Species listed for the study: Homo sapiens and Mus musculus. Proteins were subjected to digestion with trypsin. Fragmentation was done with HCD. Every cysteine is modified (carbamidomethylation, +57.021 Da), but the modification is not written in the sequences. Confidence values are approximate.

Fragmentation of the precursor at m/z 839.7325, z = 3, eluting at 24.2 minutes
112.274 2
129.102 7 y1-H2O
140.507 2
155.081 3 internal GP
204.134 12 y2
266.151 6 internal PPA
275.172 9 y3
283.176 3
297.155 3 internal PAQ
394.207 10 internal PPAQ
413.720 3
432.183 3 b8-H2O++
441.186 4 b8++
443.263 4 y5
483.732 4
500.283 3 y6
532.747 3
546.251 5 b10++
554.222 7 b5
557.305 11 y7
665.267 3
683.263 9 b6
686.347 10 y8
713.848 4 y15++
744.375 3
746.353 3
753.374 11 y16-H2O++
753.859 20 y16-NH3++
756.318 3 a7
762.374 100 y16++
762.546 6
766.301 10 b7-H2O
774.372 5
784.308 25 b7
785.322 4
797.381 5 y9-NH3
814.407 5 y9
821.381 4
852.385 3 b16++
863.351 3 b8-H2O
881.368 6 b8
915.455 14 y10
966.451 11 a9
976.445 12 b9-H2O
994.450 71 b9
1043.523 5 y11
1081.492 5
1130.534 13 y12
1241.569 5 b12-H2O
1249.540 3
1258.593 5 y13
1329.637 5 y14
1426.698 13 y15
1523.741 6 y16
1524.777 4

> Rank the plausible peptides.
  TEGHEETPLPPAQSQTQEGGPAAGK, 99%

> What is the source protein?
Microtubule-associated protein 6 (Map6, Q7TSJ2, Mus musculus), residues 340 to 364.

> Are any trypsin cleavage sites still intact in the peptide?
No.

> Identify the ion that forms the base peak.
m/z 762.374 is assigned as y16++, that is, the last 16 residues (PPAQSQTQEGGPAAGK), charge 2+.